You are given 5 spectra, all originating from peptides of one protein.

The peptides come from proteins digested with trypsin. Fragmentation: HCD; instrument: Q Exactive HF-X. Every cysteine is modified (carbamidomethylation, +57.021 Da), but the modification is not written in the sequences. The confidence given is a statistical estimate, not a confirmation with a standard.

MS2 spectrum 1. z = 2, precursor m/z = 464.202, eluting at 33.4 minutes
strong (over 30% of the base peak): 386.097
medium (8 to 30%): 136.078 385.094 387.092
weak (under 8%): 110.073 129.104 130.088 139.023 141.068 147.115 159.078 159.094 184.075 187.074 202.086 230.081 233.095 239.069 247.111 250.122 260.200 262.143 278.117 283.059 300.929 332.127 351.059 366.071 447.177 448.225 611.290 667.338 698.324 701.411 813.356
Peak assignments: 136.08 Imm-Y, 129.10 y1-H2O, 147.12 y1, 448.23 y3, 262.14 y2, 159.09 Imm-W, 698.32 y5, 130.09 y1-NH3, 611.29 y4, 230.08 b2, 202.09 a2, 813.36 y6
Sequence: NDSYWDK
Confidence: 99%

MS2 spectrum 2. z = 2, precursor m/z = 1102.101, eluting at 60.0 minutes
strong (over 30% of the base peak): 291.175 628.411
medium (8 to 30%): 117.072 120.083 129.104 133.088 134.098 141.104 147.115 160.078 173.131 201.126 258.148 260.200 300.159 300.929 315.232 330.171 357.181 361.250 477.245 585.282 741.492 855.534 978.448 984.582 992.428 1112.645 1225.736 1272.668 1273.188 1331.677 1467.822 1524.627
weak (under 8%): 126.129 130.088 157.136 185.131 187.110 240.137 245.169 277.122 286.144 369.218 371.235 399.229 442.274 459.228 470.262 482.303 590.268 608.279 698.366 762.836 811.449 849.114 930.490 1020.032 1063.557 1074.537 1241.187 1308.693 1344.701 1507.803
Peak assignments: 628.41 y6, 361.25 y3, 1225.74 y11, 330.17 b3, 201.13 b2, 1112.65 y10, 120.08 Imm-F, 477.25 b4, 147.12 y1, 129.10 y1-H2O, 984.58 y9, 357.18 internal-ENL, 173.13 a2, 1467.82 y13, 741.49 y7, 260.20 y2, 978.45 b8, 855.53 y8, 608.28 b5, 130.09 y1-NH3, 459.23 b4-H2O, 277.12 internal-EF, 369.22 internal-PGLT, 482.30 internal-PGLTI, 590.27 b5-H2O
Sequence: SLEFMQNQLQENLPGLTIK
Confidence: 90%

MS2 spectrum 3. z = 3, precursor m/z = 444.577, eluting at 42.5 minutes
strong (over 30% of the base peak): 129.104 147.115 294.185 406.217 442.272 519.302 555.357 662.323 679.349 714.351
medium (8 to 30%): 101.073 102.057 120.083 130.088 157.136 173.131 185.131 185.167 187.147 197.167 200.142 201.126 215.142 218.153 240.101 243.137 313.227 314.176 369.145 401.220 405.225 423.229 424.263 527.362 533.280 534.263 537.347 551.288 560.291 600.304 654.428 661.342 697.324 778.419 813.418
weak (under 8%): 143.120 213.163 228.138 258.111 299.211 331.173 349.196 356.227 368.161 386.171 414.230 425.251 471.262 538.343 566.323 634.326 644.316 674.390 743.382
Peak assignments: 406.22 y4, 129.10 y1-H2O, 519.30 y5, 147.12 y1, 714.35 b7, 218.15 y2, 130.09 y1-NH3, 201.13 y2-NH3, 600.30 b6, 813.42 b8, 102.06 Imm-E, 697.32 b7-NH3, 471.26 b5, 349.20 y3, 299.21 b3
Sequence: KGLDGENVLGMAK
Confidence: 99%
Apparently also in the isolation window: KALEIVQQEFK (3+), giving 200.14 b2, 294.19 y2, 313.23 b3, 423.23 y3, 442.27 b4, 551.29 y4, 555.36 b5, 654.43 b6, 679.35 y5, 778.42 y6

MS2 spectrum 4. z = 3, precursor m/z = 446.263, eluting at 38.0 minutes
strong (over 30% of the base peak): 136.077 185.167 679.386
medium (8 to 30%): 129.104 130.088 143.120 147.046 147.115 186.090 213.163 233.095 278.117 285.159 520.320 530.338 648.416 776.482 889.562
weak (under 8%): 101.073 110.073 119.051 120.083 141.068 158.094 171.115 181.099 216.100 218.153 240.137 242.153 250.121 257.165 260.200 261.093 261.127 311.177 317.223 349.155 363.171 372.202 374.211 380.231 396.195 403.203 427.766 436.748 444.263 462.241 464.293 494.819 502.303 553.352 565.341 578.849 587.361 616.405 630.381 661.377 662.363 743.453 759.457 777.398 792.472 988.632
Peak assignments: 136.08 Imm-Y, 185.17 internal-VL-CO, 520.32 y4, 129.10 y1-H2O, 147.12 y1, 889.56 y7, 285.16 internal-NAV, 186.09 internal-NA, 213.16 internal-VL, 648.42 y5, 278.12 b2, 530.34 y9++, 143.12 internal-AV-CO, 130.09 y1-NH3, 776.48 y6, 158.09 internal-NA-CO, 171.12 internal-AV, 494.82 y8++, 578.85 y10-NH3++, 260.20 y2, 587.36 y10++, 242.15 internal-LQ, 261.09 b2-NH3, 349.16 b3, 261.13 internal-PY, 759.46 y6-NH3, 988.63 y8, 380.23 y6-NH3++, 374.21 internal-PYI, 250.12 a2, 257.17 internal-QK, 101.07 Imm-Q
Sequence: YNAVLQKPYIK
Confidence: 99%

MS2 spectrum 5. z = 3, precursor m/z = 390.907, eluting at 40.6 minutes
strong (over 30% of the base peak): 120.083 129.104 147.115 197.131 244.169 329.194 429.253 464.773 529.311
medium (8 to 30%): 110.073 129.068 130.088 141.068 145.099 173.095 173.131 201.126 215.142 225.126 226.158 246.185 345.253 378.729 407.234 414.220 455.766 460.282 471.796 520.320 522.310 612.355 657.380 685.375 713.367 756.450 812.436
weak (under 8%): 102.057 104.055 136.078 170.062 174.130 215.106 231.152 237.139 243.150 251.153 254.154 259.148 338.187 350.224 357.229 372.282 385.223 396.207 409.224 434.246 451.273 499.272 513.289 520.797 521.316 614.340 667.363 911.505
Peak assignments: 147.12 y1, 529.31 y9++, 129.10 y1-H2O, 130.09 y1-NH3, 173.13 y3++, 246.19 y2, 460.28 y4, 612.36 b5, 345.25 y3, 471.80 y8++, 201.13 a2, 520.80 y9-NH3++, 385.22 b3, 499.27 internal-DRIN, 357.23 a3
Sequence: LDRINVDVVK
Confidence: 99%
Apparently also in the isolation window: ELATVHLYPK (3+), giving 244.17 y2, 407.23 y3, 520.32 y4, 657.38 y5, 756.45 y6

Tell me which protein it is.
Peptide ABC transporter substrate-binding protein (RAK27_15790, A0AAW9JWV7, Carnobacterium maltaromaticum).

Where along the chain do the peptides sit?
KGLDGENVLGMAK (85-97), NDSYWDK (245-251), LDRINVDVVK (256-265), SLEFMQNQLQENLPGLTIK (416-434), YNAVLQKPYIK (531-541).

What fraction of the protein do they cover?
60 of 562 residues; coverage 11%.